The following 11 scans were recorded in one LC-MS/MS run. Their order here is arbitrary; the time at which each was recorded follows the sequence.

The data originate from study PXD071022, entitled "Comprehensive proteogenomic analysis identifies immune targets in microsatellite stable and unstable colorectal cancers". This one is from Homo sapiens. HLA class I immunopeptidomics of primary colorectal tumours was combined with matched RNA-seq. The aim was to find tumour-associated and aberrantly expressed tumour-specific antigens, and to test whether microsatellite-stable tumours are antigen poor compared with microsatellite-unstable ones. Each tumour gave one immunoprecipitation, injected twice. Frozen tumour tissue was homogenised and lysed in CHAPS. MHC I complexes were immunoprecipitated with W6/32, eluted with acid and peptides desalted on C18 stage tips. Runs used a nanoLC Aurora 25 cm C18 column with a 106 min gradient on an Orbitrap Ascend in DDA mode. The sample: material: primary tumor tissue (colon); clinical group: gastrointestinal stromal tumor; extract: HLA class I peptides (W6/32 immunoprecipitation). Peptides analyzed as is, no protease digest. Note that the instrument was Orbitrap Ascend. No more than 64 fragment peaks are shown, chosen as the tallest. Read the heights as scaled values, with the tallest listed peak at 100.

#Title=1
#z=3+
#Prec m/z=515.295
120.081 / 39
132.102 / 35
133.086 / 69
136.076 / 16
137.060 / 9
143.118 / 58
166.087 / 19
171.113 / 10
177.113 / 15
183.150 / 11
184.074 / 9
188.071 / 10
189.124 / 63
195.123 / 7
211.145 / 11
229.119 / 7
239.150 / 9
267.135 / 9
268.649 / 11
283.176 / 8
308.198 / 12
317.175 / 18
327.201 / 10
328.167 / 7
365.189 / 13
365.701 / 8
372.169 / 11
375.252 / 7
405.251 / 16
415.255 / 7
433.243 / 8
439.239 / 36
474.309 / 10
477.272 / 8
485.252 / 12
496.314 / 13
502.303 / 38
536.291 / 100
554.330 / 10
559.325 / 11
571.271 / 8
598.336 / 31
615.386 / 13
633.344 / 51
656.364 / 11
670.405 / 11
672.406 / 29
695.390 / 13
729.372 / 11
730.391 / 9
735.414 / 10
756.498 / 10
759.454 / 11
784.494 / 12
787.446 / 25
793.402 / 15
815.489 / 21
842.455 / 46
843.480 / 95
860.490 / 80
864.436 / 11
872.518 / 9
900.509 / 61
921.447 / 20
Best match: EVTFRPLFFKLF, probability 98%
What each peak is: y1 166.087; y4 554.330; b2 229.119; b5 633.344; b5²⁺ 317.175; b6 730.391; b6²⁺ 365.701; b7 843.480; imm. F 120.081
Retention time: 110.0 min

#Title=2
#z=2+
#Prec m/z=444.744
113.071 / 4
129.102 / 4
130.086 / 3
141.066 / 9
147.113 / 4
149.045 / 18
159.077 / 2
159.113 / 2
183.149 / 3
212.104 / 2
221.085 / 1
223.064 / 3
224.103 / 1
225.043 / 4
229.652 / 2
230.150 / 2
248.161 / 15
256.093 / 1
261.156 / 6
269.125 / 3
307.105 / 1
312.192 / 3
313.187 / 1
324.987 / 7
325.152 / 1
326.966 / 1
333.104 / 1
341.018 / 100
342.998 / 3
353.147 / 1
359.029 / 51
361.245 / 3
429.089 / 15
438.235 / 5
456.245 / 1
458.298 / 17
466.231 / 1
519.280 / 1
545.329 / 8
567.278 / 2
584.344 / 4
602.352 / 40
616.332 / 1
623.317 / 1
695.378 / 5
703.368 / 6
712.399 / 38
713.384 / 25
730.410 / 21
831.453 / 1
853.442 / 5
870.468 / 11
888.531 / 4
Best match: GTQGSPITK, probability 99%
What each peak is: y1 147.113; y2 248.161; y3 361.245; y4 458.298; y4²⁺ 229.652; y5 545.329; y6 602.352; y7 730.410; y8 831.453; b2 159.077; y1-H2O 129.102; y1-NH3 130.086; y2-H2O 230.150; y6-H2O 584.344; y7-H2O 712.399; y7-NH3 713.384; b2-H2O 141.066; b3-H2O 269.125; b7-H2O 623.317; int. PIT 312.192
Retention time: 16.1 min

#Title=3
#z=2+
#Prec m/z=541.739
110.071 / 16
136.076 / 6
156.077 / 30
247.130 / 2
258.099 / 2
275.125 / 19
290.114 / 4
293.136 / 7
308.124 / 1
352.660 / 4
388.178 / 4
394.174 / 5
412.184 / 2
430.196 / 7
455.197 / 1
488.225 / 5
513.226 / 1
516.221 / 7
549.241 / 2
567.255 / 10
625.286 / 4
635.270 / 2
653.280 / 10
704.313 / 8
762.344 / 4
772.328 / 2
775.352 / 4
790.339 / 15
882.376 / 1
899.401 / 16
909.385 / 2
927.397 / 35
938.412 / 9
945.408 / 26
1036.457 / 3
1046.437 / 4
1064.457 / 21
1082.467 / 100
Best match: GSYAHHHHH, probability 99%
What each peak is: y1 156.077; y2 293.136; y3 430.196; y4 567.255; y5 704.313; y5²⁺ 352.660; y6 775.352; y6²⁺ 388.178; y7 938.412; y8²⁺ 513.226; b3 308.124; b5 516.221; b6 653.280; b7 790.339; b8 927.397; y2-H2O 275.125; y3-H2O 412.184; y4-H2O 549.241; b3-H2O 290.114; b6-H2O 635.270; b7-H2O 772.328; b8-H2O 909.385; b8-H2O²⁺ 455.197; a5 488.225; a6 625.286; a7 762.344; a8 899.401; p 1082.467; imm. H 110.071; imm. Y 136.076
Retention time: 8.7 min

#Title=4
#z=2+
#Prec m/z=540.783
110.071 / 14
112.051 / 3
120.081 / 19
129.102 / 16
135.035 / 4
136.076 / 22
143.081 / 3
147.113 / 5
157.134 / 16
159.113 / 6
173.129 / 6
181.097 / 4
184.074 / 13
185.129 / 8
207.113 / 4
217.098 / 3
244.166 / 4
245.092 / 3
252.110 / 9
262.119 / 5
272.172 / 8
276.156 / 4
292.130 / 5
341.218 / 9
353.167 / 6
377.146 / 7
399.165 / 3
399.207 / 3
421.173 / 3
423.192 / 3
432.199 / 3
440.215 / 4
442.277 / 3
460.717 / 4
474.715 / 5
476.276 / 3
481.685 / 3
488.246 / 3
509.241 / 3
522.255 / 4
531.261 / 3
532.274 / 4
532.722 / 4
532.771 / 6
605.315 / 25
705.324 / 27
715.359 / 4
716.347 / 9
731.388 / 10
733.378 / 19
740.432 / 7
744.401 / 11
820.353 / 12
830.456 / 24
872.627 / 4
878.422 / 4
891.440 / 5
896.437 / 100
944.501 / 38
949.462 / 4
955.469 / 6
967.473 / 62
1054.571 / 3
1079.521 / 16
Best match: IAYQETVEK, probability 99%
What each peak is: y1 147.113; y2 276.156; y4 476.276; y5 605.315; y6 733.378; y7 896.437; y8 967.473; b2 185.129; y1-H2O 129.102; y6-H2O 715.359; y6-NH3 716.347; y7-H2O 878.422; y7-NH3²⁺ 440.215; y8-H2O 949.462; a2 157.134; p-NH3²⁺ 532.274; int. YQ 292.130; int. YQE 421.173; imm. Y 136.076
Retention time: 35.2 min

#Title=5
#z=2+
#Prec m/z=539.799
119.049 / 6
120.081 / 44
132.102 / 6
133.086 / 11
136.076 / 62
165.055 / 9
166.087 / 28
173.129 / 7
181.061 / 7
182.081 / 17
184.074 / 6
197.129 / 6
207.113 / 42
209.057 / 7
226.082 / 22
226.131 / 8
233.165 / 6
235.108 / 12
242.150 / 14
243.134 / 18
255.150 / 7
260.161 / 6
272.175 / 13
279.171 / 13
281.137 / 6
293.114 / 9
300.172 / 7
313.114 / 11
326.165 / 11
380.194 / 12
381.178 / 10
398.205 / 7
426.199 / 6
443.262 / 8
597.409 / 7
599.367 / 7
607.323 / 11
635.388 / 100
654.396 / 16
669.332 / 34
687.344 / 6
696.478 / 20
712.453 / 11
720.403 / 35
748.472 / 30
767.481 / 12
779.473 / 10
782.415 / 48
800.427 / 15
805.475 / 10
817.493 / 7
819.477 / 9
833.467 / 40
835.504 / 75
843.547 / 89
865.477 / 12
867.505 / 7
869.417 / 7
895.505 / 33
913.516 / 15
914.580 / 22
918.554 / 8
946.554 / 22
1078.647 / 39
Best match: ENSISRLLF, probability 99%
What each peak is: y1 166.087; y2 279.171; y5 635.388; y6 748.472; y7 835.504; b6 687.344; b7 800.427; b8 913.516; y7-H2O 817.493; b2-H2O 226.082; b3-H2O 313.114; b4-H2O 426.199; b6-H2O 669.332; b7-H2O 782.415; b8-H2O 895.505; imm. F 120.081
Retention time: 99.4 min

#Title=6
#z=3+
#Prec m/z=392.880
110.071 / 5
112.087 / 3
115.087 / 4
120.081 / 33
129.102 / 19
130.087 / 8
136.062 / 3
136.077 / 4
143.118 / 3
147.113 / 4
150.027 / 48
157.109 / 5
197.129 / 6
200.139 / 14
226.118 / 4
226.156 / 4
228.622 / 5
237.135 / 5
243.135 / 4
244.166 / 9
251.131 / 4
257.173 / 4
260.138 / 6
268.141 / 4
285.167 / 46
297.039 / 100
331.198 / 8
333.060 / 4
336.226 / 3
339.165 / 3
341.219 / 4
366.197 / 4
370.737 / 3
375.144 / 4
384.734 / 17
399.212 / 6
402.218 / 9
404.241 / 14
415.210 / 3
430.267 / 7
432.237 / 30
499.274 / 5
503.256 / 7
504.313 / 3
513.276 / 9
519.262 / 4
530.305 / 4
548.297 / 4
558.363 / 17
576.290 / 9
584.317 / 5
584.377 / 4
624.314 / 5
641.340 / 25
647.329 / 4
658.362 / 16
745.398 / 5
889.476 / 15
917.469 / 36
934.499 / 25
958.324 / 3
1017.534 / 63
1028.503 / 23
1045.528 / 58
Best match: RQFSGARNQL, probability 99%
What each peak is: y4 530.305; y6 658.362; y7 745.398; b2 285.167; b3 432.237; b4 519.262; b4²⁺ 260.138; b5 576.290; b6 647.329; b7²⁺ 402.218; b8 917.469; b9 1045.528; y2-NH3 243.135; y4-NH3 513.276; y5-NH3 584.317; y6-NH3 641.340; b2-NH3 268.141; b3-NH3 415.210; b4-H2O²⁺ 251.131; b9-NH3 1028.503; a2 257.173; a3 404.241; a5 548.297; a8 889.476; a9 1017.534; int. RNQ 399.212; imm. R-NH3 112.087; imm. F 120.081
Retention time: 31.1 min

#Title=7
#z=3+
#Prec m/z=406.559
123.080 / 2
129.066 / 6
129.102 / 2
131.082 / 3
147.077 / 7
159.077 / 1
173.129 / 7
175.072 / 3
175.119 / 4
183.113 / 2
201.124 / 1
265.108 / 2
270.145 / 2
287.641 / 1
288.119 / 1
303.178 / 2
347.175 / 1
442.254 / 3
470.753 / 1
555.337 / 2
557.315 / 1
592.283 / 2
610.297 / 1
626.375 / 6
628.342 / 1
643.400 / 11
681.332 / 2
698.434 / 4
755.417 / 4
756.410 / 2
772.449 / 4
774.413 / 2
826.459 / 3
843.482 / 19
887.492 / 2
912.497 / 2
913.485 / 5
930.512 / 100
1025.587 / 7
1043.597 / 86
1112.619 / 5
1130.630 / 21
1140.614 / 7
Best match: SSLSAEAIRQR, probability 99%
What each peak is: y1 175.119; y2 303.178; y5 643.400; y6 772.449; y7 843.482; y8 930.512; y9 1043.597; y10 1130.630; b2 175.072; y3-NH3 442.254; y4-NH3 555.337; y5-NH3 626.375; y6-NH3 755.417; y7-NH3 826.459; y8-H2O 912.497; y8-NH3 913.485; y9-H2O 1025.587; y10-H2O 1112.619; b3-H2O 270.145; a2 147.077; int. SA-CO 131.082; int. SA 159.077; int. SL-CO 173.129; int. SL-H2O 183.113; int. SL 201.124; int. SAE 288.119
Retention time: 35.5 min

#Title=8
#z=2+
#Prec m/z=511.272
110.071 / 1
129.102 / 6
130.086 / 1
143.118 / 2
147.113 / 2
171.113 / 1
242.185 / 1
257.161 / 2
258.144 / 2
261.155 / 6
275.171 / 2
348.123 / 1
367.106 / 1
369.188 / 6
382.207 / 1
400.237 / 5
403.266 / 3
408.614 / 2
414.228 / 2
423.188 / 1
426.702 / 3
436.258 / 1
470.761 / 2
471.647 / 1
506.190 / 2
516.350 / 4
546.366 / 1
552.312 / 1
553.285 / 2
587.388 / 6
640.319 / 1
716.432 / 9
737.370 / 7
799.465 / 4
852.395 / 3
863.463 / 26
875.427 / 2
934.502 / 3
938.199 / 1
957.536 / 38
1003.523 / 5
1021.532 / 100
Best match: SAM[Oxidation]EALKQK, probability 99%
What each peak is: y1 147.113; y2 275.171; y3 403.266; y4 516.350; y5 587.388; y6 716.432; y7 863.463; y8 934.502; b5 506.190; b8 875.427; y1-H2O 129.102; y1-NH3 130.086; y2-H2O 257.161; y2-NH3 258.144; y7-CH4SO 799.465; p 1021.532; int. AM[Oxidation]E 348.123
Further peaks fit a co-eluting peptide: AVDPSSGHPR/2 at m/z 511.76, with b2 171.113; y5 553.285; y6 640.319; y7 737.370; y8 852.395
Retention time: 12.3 min

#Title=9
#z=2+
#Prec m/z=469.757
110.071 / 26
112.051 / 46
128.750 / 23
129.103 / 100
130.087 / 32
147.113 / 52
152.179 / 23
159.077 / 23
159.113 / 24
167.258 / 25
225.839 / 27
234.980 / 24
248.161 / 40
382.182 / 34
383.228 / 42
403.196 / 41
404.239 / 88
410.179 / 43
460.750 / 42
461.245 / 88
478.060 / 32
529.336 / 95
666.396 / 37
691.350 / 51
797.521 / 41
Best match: GTNHPAITK, probability 99%
What each peak is: y1 147.113; y2 248.161; y5 529.336; y6 666.396; b2 159.077; b4 410.179; b7 691.350; y1-H2O 129.103; y1-NH3 130.087; a4 382.182; p-H2O²⁺ 460.750; p-NH3²⁺ 461.245; int. PAIT 383.228; imm. H 110.071
Retention time: 12.7 min

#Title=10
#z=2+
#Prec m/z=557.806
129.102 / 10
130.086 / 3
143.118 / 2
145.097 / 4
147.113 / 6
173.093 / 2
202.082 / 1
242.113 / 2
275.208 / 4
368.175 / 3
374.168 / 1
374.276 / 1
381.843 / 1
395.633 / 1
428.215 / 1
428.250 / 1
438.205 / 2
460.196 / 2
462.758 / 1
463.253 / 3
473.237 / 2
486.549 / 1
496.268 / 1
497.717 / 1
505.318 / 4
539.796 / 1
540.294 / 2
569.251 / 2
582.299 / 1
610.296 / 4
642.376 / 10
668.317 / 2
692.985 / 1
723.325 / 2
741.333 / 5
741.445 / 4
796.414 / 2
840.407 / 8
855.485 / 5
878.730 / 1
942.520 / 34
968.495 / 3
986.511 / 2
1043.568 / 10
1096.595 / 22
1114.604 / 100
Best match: ATSNVHMVKK, probability 99%
What each peak is: y1 147.113; y2 275.208; y3 374.276; y4 505.318; y5 642.376; y6 741.445; y7 855.485; y7²⁺ 428.250; y8 942.520; y9 1043.568; b2 173.093; b4 374.168; b5 473.237; b6 610.296; b7 741.333; b8 840.407; b9 968.495; y1-H2O 129.102; y1-NH3 130.086; y8-H2O²⁺ 462.758; y8-NH3²⁺ 463.253; b3-H2O 242.113; b7-H2O 723.325; a2 145.097; a6 582.299; p 1114.604; int. SN 202.082; int. VHM 368.175; int. HMVK 496.268
Retention time: 12.0 min

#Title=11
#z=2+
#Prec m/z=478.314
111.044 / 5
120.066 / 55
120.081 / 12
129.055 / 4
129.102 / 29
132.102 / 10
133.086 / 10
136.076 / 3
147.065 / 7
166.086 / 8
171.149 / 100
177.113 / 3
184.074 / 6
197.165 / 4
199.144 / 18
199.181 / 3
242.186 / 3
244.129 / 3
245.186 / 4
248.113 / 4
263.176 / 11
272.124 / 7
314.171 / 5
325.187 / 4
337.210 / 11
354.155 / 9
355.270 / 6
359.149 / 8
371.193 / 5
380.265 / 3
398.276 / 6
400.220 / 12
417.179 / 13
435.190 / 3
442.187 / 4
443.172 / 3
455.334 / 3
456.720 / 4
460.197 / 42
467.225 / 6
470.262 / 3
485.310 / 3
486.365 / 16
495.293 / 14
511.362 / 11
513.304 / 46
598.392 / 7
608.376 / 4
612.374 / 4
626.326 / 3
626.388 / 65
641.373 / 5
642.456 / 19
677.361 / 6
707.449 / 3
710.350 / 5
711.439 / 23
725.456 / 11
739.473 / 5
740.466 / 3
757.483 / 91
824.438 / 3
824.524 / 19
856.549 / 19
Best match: VVDGVKLLI, probability 99%
What each peak is: y1 132.102; y2 245.186; y4 486.365; y6 642.456; y7 757.483; y8 856.549; b2 199.144; b3 314.171; b4 371.193; b5 470.262; b7 711.439; b8 824.524; y7-H2O 739.473; a2 171.149; int. KL 242.186; int. VDG 272.124; int. KLL 355.270; int. GVKL 398.276; int. DGVK 400.220
Retention time: 93.4 min